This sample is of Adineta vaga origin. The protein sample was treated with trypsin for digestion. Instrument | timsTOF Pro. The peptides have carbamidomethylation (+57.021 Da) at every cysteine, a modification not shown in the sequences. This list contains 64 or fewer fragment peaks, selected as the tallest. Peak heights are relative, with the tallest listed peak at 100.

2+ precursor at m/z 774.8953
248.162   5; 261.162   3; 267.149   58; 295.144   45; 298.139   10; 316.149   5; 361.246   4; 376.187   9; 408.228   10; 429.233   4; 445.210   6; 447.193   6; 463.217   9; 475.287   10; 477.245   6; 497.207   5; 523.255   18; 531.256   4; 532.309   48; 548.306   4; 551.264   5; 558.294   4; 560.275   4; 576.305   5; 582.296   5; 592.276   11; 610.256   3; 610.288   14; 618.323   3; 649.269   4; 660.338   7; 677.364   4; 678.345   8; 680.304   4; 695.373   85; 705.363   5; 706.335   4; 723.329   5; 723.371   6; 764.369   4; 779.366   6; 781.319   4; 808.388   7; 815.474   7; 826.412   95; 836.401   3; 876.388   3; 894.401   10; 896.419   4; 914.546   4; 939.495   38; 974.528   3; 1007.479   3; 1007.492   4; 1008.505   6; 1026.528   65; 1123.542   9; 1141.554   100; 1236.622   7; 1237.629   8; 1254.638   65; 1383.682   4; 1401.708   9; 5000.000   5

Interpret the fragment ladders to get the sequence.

For precursor m/z 774.8953 and charge 2+: neutral mass 1547.776 Da.

y ladder as read from the C-terminus, with water plus a proton (19.018) as the base:
y2 248.162: +229.144 = a gap, perhaps K + T
y3 361.246: +113.084 = L/I
y4 475.287: +114.041 = N
y5 532.309: +57.022 = G
y6 695.373: +163.064 = Y
y7 826.412: +131.039 = M
y8 939.495: +113.083 = L/I
y9 1026.528: +87.033 = S
y10 1141.554: +115.026 = D
y11 1254.638: +113.084 = L/I
y12 1401.708: +147.070 = F
From: last y ion; to: whole peptide (MH+); difference: 147.08 = F

b series, read from the N-terminus, beginning at a proton (1.007):
b2 295.144: +294.137 = perhaps F + F
b3 408.228: +113.084 = L/I
b4 523.255: +115.027 = D
b5 610.288: +87.033 = S
b6 723.371: +113.083 = L/I

Result: FFLDSLMYGNL{229.144}, incomplete where a mass is shown. Mass does not tell L from I, so L stands for either.

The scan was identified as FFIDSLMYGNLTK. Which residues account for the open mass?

229.144 Da is TK, whose residues add up to 229.143.
Its calculated mass is 1547.769 Da, and the precursor gives 1547.776.

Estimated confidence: 0.99
Fragment matches: 1141.554 y10 | 826.412 y7 | 695.373 y6 | 1254.638 y11 | 1026.528 y9 | 267.149 a2 | 532.309 y5 | 295.144 b2 | 939.495 y8 | 523.255 b4 | 610.288 b5 | 592.276 b5-H2O | 298.139 int(IDS-H2O) | 408.228 b3 | 475.287 y4 | 1123.542 y10-H2O | 376.187 int(FID) | 463.217 int(FIDS) | 1401.708 y12 | 678.345 y6-NH3 | 1237.629 y11-H2O isotope | 1236.622 y11-H2O | 723.371 b6 | 447.193 int(DSLM) | 316.149 int(IDS) | 705.363 b6-H2O | 582.296 a5 | 248.162 y2 | 361.246 y3 | 677.364 y6-H2O | 429.233 int(IDSL) | 836.401 b7-H2O | 261.162 int(FI)